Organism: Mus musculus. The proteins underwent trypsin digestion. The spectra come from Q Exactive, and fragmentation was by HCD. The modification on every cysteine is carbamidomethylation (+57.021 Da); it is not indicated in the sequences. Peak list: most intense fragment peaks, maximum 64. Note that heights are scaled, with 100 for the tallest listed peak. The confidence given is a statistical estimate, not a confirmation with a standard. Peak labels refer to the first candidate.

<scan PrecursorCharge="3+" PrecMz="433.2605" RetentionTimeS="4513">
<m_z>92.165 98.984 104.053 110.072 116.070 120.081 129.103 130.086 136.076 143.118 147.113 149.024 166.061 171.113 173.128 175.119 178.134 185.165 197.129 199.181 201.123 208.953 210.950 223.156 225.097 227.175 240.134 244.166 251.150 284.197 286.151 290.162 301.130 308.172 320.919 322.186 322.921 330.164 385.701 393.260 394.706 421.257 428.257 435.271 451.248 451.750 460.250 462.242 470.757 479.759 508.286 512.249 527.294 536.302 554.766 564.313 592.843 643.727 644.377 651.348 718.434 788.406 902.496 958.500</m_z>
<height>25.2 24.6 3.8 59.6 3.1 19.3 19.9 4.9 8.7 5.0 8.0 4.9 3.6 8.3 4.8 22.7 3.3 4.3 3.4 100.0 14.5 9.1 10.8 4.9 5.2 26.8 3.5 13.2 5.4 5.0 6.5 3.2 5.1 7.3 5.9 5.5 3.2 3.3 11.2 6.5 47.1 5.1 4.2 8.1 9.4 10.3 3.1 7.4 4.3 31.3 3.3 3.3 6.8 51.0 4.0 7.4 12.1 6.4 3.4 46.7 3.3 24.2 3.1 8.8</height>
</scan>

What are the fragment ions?
110.072,immonium H
120.081,immonium F
143.118,LG-CO internal
171.113,LG internal
175.119,y1
199.181,a2
223.156,LH-CO internal
225.097,HS internal
227.175,b2
251.150,LH internal
284.197,LLG internal
308.172,GLH internal
322.186,y2
330.164,SEL internal
385.701,y6-H2O^2
394.706,y6^2
421.257,LGLH internal
435.271,y3
451.248,y7^2
451.750,y7^2+i
470.757,y8-H2O^2
479.759,y8^2
527.294,y9-H2O^2
536.302,y9^2
564.313,y4
592.843,y10^2
651.348,y5
788.406,y6

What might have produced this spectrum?
LLLGLHSELFR, secure, 99%

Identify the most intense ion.
That peak, m/z 199.181, is a2: the first 2 residues (LL), charge 1+, minus CO.